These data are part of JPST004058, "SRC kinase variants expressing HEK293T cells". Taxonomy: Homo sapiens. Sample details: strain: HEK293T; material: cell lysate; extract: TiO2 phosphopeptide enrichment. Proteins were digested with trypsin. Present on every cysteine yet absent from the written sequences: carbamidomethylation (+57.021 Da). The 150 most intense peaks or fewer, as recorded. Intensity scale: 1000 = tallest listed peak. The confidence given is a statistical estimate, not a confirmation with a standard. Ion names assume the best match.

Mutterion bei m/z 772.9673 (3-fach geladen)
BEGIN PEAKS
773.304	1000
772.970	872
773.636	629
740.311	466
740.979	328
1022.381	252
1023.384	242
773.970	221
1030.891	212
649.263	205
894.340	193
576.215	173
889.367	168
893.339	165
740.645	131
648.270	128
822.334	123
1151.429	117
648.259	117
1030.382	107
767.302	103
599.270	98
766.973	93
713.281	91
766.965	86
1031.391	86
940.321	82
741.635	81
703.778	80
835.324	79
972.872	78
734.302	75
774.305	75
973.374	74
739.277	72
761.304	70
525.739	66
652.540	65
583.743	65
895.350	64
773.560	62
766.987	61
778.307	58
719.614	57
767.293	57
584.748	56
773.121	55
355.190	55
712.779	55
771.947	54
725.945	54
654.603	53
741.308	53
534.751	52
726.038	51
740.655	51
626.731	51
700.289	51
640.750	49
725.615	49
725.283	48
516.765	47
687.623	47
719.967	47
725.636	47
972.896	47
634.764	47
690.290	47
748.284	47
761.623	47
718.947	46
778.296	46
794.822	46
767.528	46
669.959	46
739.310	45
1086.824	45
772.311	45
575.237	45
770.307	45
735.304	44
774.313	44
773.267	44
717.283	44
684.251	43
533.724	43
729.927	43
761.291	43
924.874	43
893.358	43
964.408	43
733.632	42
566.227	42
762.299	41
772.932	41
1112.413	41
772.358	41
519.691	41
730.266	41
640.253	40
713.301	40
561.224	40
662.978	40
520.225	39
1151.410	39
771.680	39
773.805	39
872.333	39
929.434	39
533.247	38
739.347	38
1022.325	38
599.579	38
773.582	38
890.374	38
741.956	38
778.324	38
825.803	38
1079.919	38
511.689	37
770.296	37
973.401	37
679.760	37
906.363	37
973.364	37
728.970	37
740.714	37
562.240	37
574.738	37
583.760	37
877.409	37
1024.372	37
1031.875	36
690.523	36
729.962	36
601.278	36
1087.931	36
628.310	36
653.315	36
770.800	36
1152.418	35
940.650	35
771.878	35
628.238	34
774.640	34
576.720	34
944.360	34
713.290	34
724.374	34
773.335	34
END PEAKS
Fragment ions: 520.225 y4+, 649.263 y5+ +E, 778.307 y6+ +E, 893.339 y7+ +D, 1022.381 y8+ +E, 511.689 y8++, 1151.429 y9+ +E, 576.215 y9++, 626.731 y10++ +T, 684.251 y11++ +D, 748.284 y12++ +Q, 889.367 y15++ +PGK, 972.872 y16++ +S(ph), 1030.382 y17++ +D, 822.334 b8+, 583.743 b11++ +QDT, 648.259 b12++ +E, 712.779 b13++ +E, 770.296 b14++ +D, 739.277 y12-H2O++, 724.374 b8-H3PO4+, 534.751 b11-H3PO4++, 574.738 b11-H2O++, 575.237 b11-NH3++, 599.270 b12-H3PO4++, 703.778 b13-H2O++, 761.304 b14-H2O++, 825.803 b15-H2O++, 740.311 precursor-H3PO4+++, 766.965 precursor-H2O+++, 772.970 precursor+++, 576.720 y9++ isotope, 713.281 b13++ isotope, 740.645 precursor-H3PO4+++ isotope, 740.979 precursor-H3PO4+++ 2nd isotope, 741.308 precursor-H3PO4+++ 3rd isotope, 767.293 precursor-H2O+++ isotope, 770.800 b14++ isotope, 773.304 precursor+++ isotope, 973.374 y16++ isotope, 1023.384 y8+ isotope, 1030.891 y17++ isotope, 1031.391 y17++ 2nd isotope
Top hit: GSLDS(ph)PGKQDTEEDEEEDEK, probability 98%
Modified residues: phosphorylation on S5 | Theoretical neutral mass: 2315.8802 Da | Explained intensity: 51% | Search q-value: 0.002 | Protein: Nuclear migration protein nudC (NUDC, Q9Y266) | Location: 135-154 | Neutral mass: 2315.880 Da | Peptide ends: one end was not made by the enzyme | Residues whose order the peaks leave open: G1-L3, P6-K8, E17-K20